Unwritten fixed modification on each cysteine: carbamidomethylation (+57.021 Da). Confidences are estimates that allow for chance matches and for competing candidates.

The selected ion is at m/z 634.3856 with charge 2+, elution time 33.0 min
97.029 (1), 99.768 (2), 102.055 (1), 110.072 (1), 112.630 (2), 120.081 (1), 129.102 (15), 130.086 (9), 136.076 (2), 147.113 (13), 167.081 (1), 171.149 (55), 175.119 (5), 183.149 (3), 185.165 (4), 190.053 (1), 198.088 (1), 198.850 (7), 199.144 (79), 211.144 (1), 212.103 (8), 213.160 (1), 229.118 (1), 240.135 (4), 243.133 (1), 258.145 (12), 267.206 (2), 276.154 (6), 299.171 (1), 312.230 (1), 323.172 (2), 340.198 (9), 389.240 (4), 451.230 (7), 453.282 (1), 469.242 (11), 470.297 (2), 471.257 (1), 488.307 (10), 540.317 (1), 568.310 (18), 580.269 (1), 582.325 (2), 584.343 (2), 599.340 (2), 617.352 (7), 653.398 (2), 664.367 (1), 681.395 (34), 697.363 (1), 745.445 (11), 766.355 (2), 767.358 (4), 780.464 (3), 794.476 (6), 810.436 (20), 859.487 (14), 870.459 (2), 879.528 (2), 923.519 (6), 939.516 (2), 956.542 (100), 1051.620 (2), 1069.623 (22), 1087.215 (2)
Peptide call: VVLPNKEVIEK
Match probability: 99%
Alternatives: n/a
PTMs: none
Chemical formula: C58H102N14O17
Calculated mass: 1266.7547 Da
Backbone bonds with an ion: 9 of 10
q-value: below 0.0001
Precursor neutral mass: 1266.757 Da
Assignments: E immonium = 102.055, y1-H2O+ = 129.102, y1-NH3+ = 130.086, y1+ = 147.113, a2+ = 171.149, internal LP-CO = 183.149, internal VL-CO = 185.165, b2+ = 199.144, internal LP = 211.144, internal PN = 212.103, internal VL = 213.160, internal EV = 229.118, internal IE = 243.133, y2-H2O+ = 258.145, y2+ = 276.154, b3+ = 312.230, internal PNK = 340.198, y3+ = 389.240, internal LPNK = 453.282, internal PNKE = 469.242, y4-H2O+ = 470.297, internal NKEV = 471.257, y4+ = 488.307, internal PNKEV = 568.310, y5-H2O+ = 599.340, y5+ = 617.352, internal PNKEVI = 681.395, y6+ = 745.445, b7+ = 780.464, y7+ = 859.487, b8+ = 879.528, y8-NH3+ = 939.516, y8+ = 956.542, y9-H2O+ = 1051.620, y9+ = 1069.623

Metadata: Sample source (organism): Schistosoma mansoni. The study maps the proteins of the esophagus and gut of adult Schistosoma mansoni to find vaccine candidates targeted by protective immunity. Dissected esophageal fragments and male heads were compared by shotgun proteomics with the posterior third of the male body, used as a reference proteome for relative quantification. Conditions of this sample: material: esophageal fragment; time: adult, 45 days after mouse infection. Proteolysis was carried out with trypsin.